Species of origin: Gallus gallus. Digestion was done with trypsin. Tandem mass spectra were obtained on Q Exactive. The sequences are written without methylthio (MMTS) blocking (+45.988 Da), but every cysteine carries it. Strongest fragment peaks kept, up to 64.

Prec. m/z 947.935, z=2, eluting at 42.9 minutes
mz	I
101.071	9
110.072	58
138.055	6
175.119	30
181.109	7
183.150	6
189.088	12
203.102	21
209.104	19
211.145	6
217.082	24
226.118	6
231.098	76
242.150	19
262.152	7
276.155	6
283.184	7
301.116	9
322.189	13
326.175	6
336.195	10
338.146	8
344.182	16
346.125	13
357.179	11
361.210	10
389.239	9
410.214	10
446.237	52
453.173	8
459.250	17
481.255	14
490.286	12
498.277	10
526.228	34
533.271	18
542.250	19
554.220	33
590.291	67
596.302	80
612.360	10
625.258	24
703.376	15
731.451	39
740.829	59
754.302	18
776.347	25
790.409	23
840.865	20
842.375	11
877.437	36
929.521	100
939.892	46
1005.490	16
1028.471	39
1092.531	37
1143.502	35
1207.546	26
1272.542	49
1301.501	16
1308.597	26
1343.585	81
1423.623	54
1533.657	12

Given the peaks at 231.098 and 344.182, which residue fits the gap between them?
Delta = 113.084; match: leucine or isoleucine (L/I) (residue mass 113.084).

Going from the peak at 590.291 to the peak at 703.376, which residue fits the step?
Between the peaks lies a gap of 113.085, matching leucine or isoleucine (L/I), for which the residue mass is 113.084.

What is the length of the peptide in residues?
18 residues in total.

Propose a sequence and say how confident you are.
TELQDTDSQSSIGSPSSR
Est. probability: 99%
Other candidates: none close

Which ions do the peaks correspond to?
175.119	y1 +R
262.152	y2 +S
446.237	y4 +PS
533.271	y5 +S
590.291	y6 +G
703.376	y7 +I
790.409	y8 +S
877.437	y9 +S
1005.490	y10 +Q
1092.531	y11 +S
1207.546	y12 +D
1308.597	y13 +T
1423.623	y14 +D
776.347	y15 2+ +Q
231.098	b2 +TE
344.182	b3 +L
326.175	b3-H2O
203.102	a2
357.179	internal LQD
101.071	immonium Q
Likely also present: SEEAHAEDSVMDHHFR, 2+, precursor 948.90. Ions: b2 217.082, y2 322.189, b3 346.125, y3 459.250, b5 554.220, y4 596.302, b6 625.258, b7 754.302, y6 842.375, y8 1028.471, y9 1143.502, y10 1272.542, b12 1301.501, y11 1343.585